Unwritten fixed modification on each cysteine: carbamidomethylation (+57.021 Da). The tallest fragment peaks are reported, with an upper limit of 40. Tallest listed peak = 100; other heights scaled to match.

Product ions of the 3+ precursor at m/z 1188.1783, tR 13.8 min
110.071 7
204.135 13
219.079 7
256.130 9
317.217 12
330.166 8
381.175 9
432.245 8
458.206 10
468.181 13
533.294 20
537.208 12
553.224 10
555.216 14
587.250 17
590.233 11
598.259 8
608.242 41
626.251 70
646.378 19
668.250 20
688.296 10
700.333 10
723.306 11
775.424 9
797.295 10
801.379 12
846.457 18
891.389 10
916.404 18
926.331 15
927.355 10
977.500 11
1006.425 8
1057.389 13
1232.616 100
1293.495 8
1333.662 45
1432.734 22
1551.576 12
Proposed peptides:
* GADHSSAPPADGDDEEMM(+15.99)ATEVTPSAMAELTDLGK (0.60)
* GADHSSAPPADGDDEEM(+15.99)MATEVTPSAMAELTDLGK (0.40)
The doubt is over which residue is modified.
Peaks accounted for, assuming the first:
110.071 7 immonium H
204.135 13 y2
219.079 7 M(+15.99)A internal
256.130 9 SAP internal
317.217 12 y3
330.166 8 TEV internal
381.175 9 PPAD internal
432.245 8 y4
458.206 10 PSAMA internal
468.181 13 b5
533.294 20 y5
537.208 12 b6-H2O
553.224 10 PPADGD internal
555.216 14 b6
587.250 17 PSAMAE internal
590.233 11 ?
598.259 8 a7
608.242 41 b7-H2O
626.251 70 b7
646.378 19 y6
668.250 20 ?
688.296 10 ?
700.333 10 ?
723.306 11 b8
775.424 9 y7
797.295 10 ?
801.379 12 ?
846.457 18 y8
891.389 10 b10
916.404 18 ?
926.331 15 ?
927.355 10 ?
977.500 11 y9
1006.425 8 b11
1057.389 13 ?
1232.616 100 y12
1293.495 8 b14
1333.662 45 y13
1432.734 22 y14
1551.576 12 b16

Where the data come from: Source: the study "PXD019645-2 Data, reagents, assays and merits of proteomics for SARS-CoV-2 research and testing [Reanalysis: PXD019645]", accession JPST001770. Digestion was done with trypsin. The peptides were measured on Orbitrap Fusion Lumos.